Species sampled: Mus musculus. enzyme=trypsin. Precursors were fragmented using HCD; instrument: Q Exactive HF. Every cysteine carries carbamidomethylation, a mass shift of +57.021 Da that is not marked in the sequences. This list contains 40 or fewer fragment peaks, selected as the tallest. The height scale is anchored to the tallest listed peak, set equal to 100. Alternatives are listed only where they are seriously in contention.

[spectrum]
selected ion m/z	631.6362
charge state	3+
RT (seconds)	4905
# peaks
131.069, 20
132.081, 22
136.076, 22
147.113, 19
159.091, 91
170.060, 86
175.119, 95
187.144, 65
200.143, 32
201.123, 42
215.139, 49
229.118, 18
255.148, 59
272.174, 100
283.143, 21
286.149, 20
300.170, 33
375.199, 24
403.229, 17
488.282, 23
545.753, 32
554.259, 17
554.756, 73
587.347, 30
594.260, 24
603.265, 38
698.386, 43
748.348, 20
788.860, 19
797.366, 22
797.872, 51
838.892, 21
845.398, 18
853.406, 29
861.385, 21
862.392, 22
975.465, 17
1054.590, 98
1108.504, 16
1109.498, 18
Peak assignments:
| m/z | ion |
|---|---|
| 175.119 | y1 +R |
| 375.199 | y3 +AE |
| 488.282 | y4 +I |
| 587.347 | y5 +V |
| 554.259 | y10++ |
| 797.366 | y14++ |
| 300.170 | b2 +WL |
| 286.149 | y2-H2O |
| 788.860 | y14-NH3++ |
| 845.398 | y15-NH3++ |
| 272.174 | a2 |
| 159.091 | immonium W |
Top hit: WLVLCNPGLAEVIAER with an iron(III) ion in place of three protons (+52.911 Da); the site is not settled
Conf.: about even